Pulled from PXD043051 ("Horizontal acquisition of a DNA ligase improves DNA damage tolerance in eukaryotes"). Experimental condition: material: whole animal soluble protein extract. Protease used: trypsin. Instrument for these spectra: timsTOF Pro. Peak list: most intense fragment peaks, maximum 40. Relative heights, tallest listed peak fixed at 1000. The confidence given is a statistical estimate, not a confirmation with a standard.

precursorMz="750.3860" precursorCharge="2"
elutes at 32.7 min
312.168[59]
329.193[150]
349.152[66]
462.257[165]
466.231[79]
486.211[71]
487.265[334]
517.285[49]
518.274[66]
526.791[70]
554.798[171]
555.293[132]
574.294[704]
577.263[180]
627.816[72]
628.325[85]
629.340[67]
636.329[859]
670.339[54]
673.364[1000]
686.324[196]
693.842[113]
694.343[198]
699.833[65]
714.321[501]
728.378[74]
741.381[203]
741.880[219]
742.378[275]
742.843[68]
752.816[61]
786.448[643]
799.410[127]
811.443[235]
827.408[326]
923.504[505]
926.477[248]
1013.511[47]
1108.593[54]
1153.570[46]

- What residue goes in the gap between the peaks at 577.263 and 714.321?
  The separation is 137.058, consistent with histidine (H) at residue mass 137.059.

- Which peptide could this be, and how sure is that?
  LDYGQHIVSGTPGR
Match confidence: 0.99

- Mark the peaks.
  y3-NH3 = 312.168, y3 = 329.193, internal YGQ = 349.152, y9 2+ = 462.257, internal YGQH = 486.211, y5 = 487.265, y10-H2O 2+ = 517.285, y11 2+ = 554.798, y6 = 574.294, b5 = 577.263, y12-NH3 2+ = 627.816, y12 2+ = 636.329, y7 = 673.364, a6 = 686.324, y13 2+ = 693.842, b6 = 714.321, parent-H2O 2+ = 741.381, parent-NH3 2+ = 741.880, parent-NH3 2+ isotope = 742.378, y8 = 786.448, a7 = 799.410, b7 = 827.408, y9 = 923.504, b8 = 926.477, b9 = 1013.511, y11 = 1108.593, b11-H2O = 1153.570